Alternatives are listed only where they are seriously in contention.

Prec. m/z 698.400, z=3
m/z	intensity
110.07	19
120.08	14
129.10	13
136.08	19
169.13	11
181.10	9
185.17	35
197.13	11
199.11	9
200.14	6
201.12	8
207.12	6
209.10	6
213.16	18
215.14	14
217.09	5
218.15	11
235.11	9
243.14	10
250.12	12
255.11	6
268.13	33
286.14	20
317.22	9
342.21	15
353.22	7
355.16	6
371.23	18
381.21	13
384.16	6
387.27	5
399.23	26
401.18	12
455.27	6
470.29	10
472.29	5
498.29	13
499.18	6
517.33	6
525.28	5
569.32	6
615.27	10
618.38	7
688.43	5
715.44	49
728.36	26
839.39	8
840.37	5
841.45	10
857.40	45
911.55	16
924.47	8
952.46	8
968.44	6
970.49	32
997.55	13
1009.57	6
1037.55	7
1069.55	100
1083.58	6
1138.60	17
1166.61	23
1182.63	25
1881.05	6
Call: VIELVDREDIPVPTSLVAK
Match probability: 0.99
Mods: none
Molecular formula: C94H161N23O30
Theoretical neutral mass: 2092.1780 Da
Intensity explained: 43%
Bonds covered: 10 of 18
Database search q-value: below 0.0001
Measured neutral mass: 2092.178 Da
Peak identities: y2 (218.15), y3 (317.22), y5 (517.33), y6 (618.38), y7 (715.44), y9 (911.55), y17 (1881.05), y18(2+) (997.55), b2 (213.16), b3 (342.21), b9 (1069.55), b10 (1182.63), y1-H2O (129.10), y2-H2O (200.14), a2 (185.17), internal SLVA (371.23), internal PTSL (399.23), internal DRE (401.18), internal PTSLV (498.29)

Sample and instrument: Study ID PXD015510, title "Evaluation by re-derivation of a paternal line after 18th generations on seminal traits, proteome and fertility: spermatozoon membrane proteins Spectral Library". The specimen is from Oryctolagus cuniculus cuniculus. Peptides were produced with trypsin as the protease. The instrument used was TripleTOF 5600.